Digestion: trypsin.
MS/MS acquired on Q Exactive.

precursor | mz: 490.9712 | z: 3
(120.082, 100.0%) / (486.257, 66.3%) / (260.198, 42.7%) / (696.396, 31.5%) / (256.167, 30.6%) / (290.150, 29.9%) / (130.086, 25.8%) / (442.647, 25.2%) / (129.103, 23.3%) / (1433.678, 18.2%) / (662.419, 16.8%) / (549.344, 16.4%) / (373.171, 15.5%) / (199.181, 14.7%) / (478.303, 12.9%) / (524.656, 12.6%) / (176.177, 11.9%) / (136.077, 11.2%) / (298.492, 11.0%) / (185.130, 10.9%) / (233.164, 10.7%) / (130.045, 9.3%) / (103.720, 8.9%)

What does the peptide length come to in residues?
Its length is 13 residues.

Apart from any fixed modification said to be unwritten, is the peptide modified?
No modifications to list.

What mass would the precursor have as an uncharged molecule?
The neutral mass is 1469.892 Da, from (m/z − 1.00728) × 3.

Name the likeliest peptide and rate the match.
KEDIPLLIAAFIK - very strong

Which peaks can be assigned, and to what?
immonium F	120.08
y1-H2O	129.10
y1-NH3	130.09
internal-IA	185.13
internal-IAA	256.17
y2	260.20
internal-AAF	290.15
b3	373.17
y4	478.30
b4	486.26
y5	549.34
y6	662.42
b6	696.40

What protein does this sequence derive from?
Transcriptional regulator (HMPREF9195_01957, A0AA87NPB9, Treponema medium), residues 318 to 330.

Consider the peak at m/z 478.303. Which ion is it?
The ion observed at m/z 478.303 is y4. It represents the last 4 residues (AFIK), charge 1+.

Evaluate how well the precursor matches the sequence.
theoretical_mz=490.9692; error=+4.1 ppm.

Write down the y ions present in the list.
y2, y4, y5 and y6.